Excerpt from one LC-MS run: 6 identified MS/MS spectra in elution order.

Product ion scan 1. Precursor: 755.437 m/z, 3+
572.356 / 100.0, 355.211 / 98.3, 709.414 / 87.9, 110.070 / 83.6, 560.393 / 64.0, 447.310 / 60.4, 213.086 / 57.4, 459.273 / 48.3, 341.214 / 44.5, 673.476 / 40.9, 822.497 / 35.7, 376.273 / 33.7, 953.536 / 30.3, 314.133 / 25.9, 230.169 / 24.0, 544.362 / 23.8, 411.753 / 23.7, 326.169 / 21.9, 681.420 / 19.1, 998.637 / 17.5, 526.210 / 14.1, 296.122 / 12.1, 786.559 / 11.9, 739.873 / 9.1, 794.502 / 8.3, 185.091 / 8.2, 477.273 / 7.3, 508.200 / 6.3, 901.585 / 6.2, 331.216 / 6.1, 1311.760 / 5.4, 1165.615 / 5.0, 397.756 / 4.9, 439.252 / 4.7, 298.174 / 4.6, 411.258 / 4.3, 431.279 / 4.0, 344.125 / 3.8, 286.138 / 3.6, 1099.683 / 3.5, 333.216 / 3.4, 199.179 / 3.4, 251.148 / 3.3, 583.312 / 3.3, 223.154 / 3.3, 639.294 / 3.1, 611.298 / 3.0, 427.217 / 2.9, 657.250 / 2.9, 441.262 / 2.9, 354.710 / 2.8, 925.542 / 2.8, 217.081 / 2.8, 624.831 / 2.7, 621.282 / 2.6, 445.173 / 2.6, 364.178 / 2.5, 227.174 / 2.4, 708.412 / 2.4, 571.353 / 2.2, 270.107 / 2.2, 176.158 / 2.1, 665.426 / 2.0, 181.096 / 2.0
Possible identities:
1. (+229.16)-TQIHIMPDTPDIILAK(+229.16): firm, 99%
Formula: C97[13C]8H176N22[15N]2O28S; Explained intensity: 91%
Explained peaks:
b3+ 572.356
b4++ 355.211
b4+ 709.414
immonium H 110.070
y3+ 560.393
y2+ 447.310
PD internal 213.086
b2+ 459.273
y4+ 673.476
b5+ 822.497
y1+ 376.273
b6+ 953.536
PDT internal 314.133
intact tag 230.169
a3+ 544.362
b5++ 411.753
PDI internal 326.169
a4+ 681.420
y7+ 998.637
PDTPD internal 526.210
PDT-H2O internal 296.122
y5+ 786.559
b11++ 739.873
a5+ 794.502
PD-CO internal 185.091
b6++ 477.273
y6+ 901.585
b1+ 331.216
y10+ 1311.760
b8+ 1165.615
PDII internal 439.252
a2+ 431.279
MPD internal 344.125
y8+ 1099.683
II-CO internal 199.179
IH internal 251.148
b8++ 583.312
IH-CO internal 223.154
PDTPDI internal 639.294
TPDI internal 427.217
b2-H2O+ 441.262
a6+ 925.542
DT internal 217.081
b9-H2O++ 624.831
MPDT internal 445.173
II internal 227.174

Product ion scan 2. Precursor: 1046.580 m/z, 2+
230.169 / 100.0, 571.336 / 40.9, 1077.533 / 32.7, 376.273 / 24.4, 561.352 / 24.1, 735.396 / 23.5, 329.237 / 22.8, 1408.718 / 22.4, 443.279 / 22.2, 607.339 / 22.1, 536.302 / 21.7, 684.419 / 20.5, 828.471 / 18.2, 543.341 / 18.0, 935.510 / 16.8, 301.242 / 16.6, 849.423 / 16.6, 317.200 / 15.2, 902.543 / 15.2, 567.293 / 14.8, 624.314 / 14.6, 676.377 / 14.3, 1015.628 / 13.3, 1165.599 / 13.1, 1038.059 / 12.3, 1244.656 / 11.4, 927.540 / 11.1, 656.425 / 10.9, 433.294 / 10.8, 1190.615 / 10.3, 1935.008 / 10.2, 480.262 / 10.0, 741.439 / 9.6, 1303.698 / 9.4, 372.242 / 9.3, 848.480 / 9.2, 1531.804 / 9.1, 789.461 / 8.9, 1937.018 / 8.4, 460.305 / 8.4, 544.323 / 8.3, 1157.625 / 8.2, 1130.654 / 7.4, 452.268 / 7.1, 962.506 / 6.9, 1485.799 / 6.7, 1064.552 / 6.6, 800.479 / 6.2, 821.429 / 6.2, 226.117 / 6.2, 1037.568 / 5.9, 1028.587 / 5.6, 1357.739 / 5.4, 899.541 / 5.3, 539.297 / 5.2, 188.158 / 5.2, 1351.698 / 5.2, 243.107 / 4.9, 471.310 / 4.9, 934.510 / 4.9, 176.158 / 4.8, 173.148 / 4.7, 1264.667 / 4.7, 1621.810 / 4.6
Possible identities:
1. (+229.16)-SYSGPQIDILIDQGK(+229.16): firm, 99%
Formula: C88[13C]8H156N20[15N]2O29; Explained intensity: 49%
Explained peaks:
intact tag 230.169
b8+ 1077.533
y1+ 376.273
y3+ 561.352
y3-H2O+ 543.341
b6+ 849.423
b1+ 317.200
y6+ 902.543
b3+ 567.293
b4+ 624.314
y4+ 676.377
y7+ 1015.628
precursor-NH3++ 1038.059
y2+ 433.294
b9+ 1190.615
b2+ 480.262
b10+ 1303.698
b12+ 1531.804
y5+ 789.461
y3-NH3+ 544.323
y8+ 1130.654
a2+ 452.268
b7+ 962.506
a6+ 821.429
precursor-H2O++ 1037.568
a3+ 539.297
a7+ 934.510
Likely co-fragmented peptide: (+229.16)-VNQIGSVTESLQAC(+57.02)K(+229.16), 2+, precursor 1046.57. Ions: b2+ 443.279, y2+ 536.302, b3+ 571.336, y3+ 607.339, b4+ 684.419, y4+ 735.396, b5+ 741.439, b6+ 828.471, y5+ 848.480, b7+ 927.540, y6+ 935.510, b8+ 1028.587, y7+ 1064.552, b9+ 1157.625, y8+ 1165.599, b10+ 1244.656, y9+ 1264.667, y10+ 1351.698, b11+ 1357.739, y11+ 1408.718, b12+ 1485.799

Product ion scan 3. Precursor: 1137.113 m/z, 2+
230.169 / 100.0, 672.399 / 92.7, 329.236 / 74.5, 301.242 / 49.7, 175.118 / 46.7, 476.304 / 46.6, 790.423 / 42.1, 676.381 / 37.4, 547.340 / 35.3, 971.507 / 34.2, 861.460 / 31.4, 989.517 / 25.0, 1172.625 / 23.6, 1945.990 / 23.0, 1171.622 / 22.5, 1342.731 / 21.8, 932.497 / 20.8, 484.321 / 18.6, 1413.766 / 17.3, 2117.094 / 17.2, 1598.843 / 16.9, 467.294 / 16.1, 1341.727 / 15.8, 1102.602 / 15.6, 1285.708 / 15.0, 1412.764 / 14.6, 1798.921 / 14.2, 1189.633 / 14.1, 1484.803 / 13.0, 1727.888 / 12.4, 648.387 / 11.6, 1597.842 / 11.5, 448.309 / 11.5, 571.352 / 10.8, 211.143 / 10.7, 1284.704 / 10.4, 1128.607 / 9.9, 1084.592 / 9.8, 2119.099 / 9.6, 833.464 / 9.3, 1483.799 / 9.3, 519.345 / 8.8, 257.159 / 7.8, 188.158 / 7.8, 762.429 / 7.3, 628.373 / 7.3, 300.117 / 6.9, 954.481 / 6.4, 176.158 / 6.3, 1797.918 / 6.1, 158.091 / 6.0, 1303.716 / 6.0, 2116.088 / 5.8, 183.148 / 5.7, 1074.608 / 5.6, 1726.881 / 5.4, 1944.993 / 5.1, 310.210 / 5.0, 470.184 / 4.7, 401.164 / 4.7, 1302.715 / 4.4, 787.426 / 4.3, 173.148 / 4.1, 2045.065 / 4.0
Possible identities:
1. (+229.16)-VFAENAAGLSLPSDTSPLVR: firm, 99%
Formula: C98[13C]4H166N25[15N]O32; Explained intensity: 90%
Explained peaks:
intact tag 230.169
y6+ 672.399
b1+ 329.236
a1+ 301.242
y1+ 175.118
b2+ 476.304
b5+ 790.423
b4+ 676.381
b3+ 547.340
y9+ 971.507
b6+ 861.460
b8+ 989.517
y11+ M+1 1172.625
y11+ 1171.622
y13+ M+1 1342.731
b7+ 932.497
y4+ 484.321
y14+ M+1 1413.766
y16+ M+1 1598.843
y4-NH3+ 467.294
y13+ 1341.727
b9+ 1102.602
y12+ M+1 1285.708
y14+ 1412.764
b10+ 1189.633
y15+ M+1 1484.803
a4+ 648.387
y16+ 1597.842
a2+ 448.309
y5+ 571.352
LP internal 211.143
y12+ 1284.704
precursor-NH3++ 1128.607
y10+ 1084.592
a6+ 833.464
y15+ 1483.799
a3+ 519.345
y2-NH3+ 257.159
a5+ 762.429
PSD internal 300.117
y9-NH3+ 954.481
y18+ 1797.918
y1-NH3+ 158.091
b11+ M+1 1303.716
LP-CO internal 183.148
a9+ 1074.608
y17+ 1726.881
y19+ 1944.993
PLV internal 310.210
PSDT internal 401.164
b11+ 1302.715
y7+ 787.426

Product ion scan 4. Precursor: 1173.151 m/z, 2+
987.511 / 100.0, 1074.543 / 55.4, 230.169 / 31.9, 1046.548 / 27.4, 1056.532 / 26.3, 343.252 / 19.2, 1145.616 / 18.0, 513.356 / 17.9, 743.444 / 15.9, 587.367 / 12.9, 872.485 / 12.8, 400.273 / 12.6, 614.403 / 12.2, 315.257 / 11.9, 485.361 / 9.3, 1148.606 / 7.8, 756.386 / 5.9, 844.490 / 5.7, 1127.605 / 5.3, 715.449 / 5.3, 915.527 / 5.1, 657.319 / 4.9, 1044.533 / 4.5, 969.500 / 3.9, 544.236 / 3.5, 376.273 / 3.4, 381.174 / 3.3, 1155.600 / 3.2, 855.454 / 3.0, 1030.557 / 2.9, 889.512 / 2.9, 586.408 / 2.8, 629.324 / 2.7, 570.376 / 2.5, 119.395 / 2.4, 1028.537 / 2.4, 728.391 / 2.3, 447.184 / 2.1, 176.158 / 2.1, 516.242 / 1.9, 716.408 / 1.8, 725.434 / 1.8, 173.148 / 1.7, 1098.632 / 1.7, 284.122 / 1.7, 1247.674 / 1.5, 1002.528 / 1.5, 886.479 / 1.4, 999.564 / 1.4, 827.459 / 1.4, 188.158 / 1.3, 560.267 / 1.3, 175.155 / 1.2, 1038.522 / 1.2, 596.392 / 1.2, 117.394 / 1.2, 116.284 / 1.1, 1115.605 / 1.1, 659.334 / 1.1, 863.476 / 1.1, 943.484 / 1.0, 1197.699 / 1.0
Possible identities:
1. (+229.16)-LPPGEYIVVPSTFEPNK(+229.16): good, 90%
Formula: C105[13C]8H175N21[15N]2O30; Explained intensity: 19%
Explained peaks:
intact tag 230.169
b1+ 343.252
y3+ 587.367
a1+ 315.257
y8+ 1148.606
y1+ 376.273
y4+ 716.408
b8+ 1098.632
y9+ 1247.674
b6+ 886.479
b7+ 999.564
y5+ 863.476
b9+ 1197.699

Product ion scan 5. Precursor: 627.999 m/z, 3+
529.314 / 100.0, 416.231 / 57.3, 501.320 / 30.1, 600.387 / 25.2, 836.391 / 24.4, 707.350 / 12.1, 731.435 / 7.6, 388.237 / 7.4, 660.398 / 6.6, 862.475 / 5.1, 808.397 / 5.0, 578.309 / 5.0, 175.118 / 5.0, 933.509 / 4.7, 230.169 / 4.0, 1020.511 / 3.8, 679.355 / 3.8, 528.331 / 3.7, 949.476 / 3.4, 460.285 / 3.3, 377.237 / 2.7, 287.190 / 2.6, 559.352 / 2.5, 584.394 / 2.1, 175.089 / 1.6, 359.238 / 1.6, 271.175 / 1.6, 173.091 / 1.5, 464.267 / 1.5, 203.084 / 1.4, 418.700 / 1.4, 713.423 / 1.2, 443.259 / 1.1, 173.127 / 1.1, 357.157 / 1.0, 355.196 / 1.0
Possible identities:
1. (+229.16)-FSNEEIAMATVTALR: firm, 99%
Formula: C79[13C]4H137N20[15N]O26S; Explained intensity: 31%
Explained peaks:
b5+ 836.391
b4+ 707.350
y7+ 731.435
y6+ 660.398
y8+ 862.475
a5+ 808.397
b3+ 578.309
y1+ 175.118
y9+ 933.509
intact tag 230.169
b7+ 1020.511
a4+ 679.355
b6+ 949.476
y4+ 460.285
b1+ 377.237
y5+ 559.352
y3+ 359.238
y2-NH3+ 271.175
b2+ 464.267
y7-H2O+ 713.423
y4-NH3+ 443.259

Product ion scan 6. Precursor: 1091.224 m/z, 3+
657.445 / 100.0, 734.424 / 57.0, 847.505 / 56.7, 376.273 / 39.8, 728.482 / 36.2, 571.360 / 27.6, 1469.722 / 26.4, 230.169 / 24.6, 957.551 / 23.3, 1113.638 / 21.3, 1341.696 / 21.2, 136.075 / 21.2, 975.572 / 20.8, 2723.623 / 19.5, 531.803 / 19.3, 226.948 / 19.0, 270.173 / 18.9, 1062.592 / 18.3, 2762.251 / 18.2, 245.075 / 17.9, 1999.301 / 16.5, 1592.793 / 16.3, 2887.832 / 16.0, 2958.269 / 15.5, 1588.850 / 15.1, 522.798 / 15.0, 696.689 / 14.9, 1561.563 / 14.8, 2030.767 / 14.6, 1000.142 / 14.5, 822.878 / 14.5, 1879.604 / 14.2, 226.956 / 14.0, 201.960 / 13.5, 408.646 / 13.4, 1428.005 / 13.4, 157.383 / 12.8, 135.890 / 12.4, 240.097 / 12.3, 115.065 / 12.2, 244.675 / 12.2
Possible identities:
1. (+229.16)-IVEYLQSYDEITAMTGDGVNDAPALK(+229.16): good, 90%
Formula: C139[13C]8H233N31[15N]2O48S; Explained intensity: 54%
Explained peaks:
y4+ 657.445
b4+ 734.424
b5+ 847.505
y1+ 376.273
y5+ 728.482
b3+ 571.360
b10+ 1469.722
intact tag 230.169
y7+ 957.551
y9+ 1113.638
immonium Y 136.075
b6+ 975.572
b7+ 1062.592
DE internal 245.075

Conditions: The enzyme used for digestion was trypsin. The data were collected using HCD fragmentation.